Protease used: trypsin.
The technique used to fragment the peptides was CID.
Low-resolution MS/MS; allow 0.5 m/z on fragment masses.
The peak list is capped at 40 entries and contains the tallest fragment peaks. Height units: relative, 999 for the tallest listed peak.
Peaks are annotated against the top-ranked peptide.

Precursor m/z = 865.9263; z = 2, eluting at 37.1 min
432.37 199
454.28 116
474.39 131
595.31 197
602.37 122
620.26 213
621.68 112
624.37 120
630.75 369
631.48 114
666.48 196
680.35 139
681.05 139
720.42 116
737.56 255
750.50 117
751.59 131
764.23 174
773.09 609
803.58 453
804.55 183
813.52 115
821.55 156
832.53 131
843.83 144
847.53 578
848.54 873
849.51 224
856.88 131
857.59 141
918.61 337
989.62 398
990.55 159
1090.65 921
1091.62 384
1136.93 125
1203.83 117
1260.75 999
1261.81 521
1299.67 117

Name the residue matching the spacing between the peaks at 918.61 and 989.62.
A residue mass of 71.04, that of alanine (A), matches the observed gap of 71.01.

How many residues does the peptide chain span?
It contains 17 residues.

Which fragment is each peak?
y4 432.37
y5 +Y 595.31
y6 +A 666.48
y7 +H 803.58
y8 +D 918.61
y9 +A 989.62
y10 +T 1090.65
y11 +L 1203.83
y11²⁺ 602.37
y12 +G 1260.75
y12²⁺ 630.75
y14²⁺ +NV 737.56
y15²⁺ +A 773.09
b9 813.52
b13 1299.67
b15²⁺ +TV 750.50
b5-NH3 454.28
b7-NH3 624.37
parent-H2O²⁺ 856.88
y7 isotope 804.55
y9 isotope 990.55
y10 isotope 1091.62
y12 isotope 1261.81

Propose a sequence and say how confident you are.
  GEANVGLTADHAYTVGR, 0.99